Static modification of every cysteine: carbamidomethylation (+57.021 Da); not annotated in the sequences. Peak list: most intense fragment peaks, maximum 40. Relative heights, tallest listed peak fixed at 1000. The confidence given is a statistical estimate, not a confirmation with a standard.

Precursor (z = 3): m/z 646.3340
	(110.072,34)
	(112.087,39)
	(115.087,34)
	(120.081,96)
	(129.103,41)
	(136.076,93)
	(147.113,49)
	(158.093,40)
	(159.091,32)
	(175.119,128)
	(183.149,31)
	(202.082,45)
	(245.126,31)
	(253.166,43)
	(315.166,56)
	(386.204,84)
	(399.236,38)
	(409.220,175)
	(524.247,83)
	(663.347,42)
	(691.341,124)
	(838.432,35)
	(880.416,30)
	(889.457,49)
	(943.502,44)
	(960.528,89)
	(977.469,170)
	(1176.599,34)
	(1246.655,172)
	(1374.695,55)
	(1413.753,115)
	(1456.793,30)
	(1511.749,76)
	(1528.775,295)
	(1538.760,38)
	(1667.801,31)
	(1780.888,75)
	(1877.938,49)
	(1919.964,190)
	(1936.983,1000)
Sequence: RLEYELRPGALDDFSR
Certainty: high, 99%
Close rivals: nothing close
Explained intensity: 79%
Backbone bonds with an ion: 10 of 15
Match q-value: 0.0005
Stretches of unproven order: Y4-E5, L6-R7, G9-D12
What each peak is: 112.087 Imm-R-NH3 | 120.081 Imm-F | 136.076 Imm-Y | 158.093 y1-NH3 | 175.119 y1 | 245.126 y2-NH3 | 253.166 b2-NH3 | 399.236 b3 | 409.220 y3 | 524.247 y4 | 663.347 a5 | 691.341 b5 | 838.432 b14^2 | 880.416 y8 | 943.502 b7-NH3 | 960.528 b7 | 977.469 y9 | 1246.655 y11 | 1413.753 b12 | 1511.749 b13-NH3 | 1528.775 b13 | 1538.760 y13 | 1667.801 y14 | 1780.888 y15 | 1936.983 p

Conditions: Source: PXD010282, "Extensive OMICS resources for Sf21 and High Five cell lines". The study's record names Spodoptera frugiperda and Trichoplusia ni. Conditions of this sample: strain: Sf21; material: cells; extract: tryptic peptides, high pH reversed-phase prefractionated; method: MaxQuant Andromeda peak list, HCD FTMS. Proteins were subjected to digestion with trypsin. Multiply charged fragments may be listed at their singly charged m/z, since the data were charge-deconvoluted.